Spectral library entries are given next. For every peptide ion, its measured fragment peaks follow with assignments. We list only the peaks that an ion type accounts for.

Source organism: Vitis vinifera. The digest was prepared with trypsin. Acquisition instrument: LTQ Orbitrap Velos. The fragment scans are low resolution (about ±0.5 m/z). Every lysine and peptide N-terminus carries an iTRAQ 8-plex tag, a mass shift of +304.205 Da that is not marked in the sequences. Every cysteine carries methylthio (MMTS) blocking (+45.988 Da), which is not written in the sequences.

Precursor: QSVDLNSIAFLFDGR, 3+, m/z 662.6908
347.20 18 y3
424.43 10 b5 2+
494.22 51 y4
515.86 15 b7-H2O 2+
525.07 23 b7 2+
572.48 75 b8-H2O 2+
581.72 52 b8 2+
607.48 30 y5
617.08 100 b9 2+
619.48 13 b3
627.32 17 y11 2+
656.86 18 precursor-H2O 3+
690.54 84 b10 2+
734.47 14 b4
747.30 73 b11 2+
754.65 34 y6
825.60 68 y7
826.45 18 y7 isotope
961.70 11 b6
1048.57 84 b7
Est. probability: 99%